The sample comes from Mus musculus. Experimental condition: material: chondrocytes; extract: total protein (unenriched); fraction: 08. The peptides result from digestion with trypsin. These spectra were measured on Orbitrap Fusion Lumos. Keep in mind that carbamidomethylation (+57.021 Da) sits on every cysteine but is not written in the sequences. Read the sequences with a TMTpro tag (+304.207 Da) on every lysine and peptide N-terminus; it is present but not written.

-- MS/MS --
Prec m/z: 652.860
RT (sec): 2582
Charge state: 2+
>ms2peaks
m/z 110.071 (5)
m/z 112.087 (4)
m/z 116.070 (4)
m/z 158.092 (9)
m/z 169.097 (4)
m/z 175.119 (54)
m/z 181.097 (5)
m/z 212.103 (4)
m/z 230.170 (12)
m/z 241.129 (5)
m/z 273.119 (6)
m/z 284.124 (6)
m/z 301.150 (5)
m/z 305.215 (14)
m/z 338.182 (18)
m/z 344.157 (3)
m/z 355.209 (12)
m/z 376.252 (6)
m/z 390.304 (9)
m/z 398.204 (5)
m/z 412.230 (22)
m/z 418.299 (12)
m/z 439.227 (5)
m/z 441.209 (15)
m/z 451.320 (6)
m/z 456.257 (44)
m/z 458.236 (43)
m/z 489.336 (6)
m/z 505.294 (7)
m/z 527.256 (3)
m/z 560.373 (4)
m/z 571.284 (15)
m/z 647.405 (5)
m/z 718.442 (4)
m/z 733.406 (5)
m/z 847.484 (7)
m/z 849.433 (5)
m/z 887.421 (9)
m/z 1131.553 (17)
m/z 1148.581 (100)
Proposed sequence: IAASAEPADR
ID confidence: 99%
Other contenders: nothing close
Molecular formula: C49[13C]7H94N14[15N]2O19; Monoisotopic mass: 1303.7057 Da; Matched intensity: 41%; Source protein: Dystonin (Dst, Q91ZU6); Protein positions: 5390-5399; Species: Mus musculus; Neutral mass: 1303.705 Da
Assigned peaks:
ion	m/z
y1	175.119
y4	458.236
y9	887.421
b1	418.299
b2	489.336
b3	560.373
b4	647.405
b5	718.442
b6	847.484
y1-NH3	158.092
y2-NH3	273.119
y3-NH3	344.157
y4-NH3	441.209
a1	390.304
internal-PAD	284.124
internal-AASA	301.150
immonium R-NH3	112.087
intact tag	305.215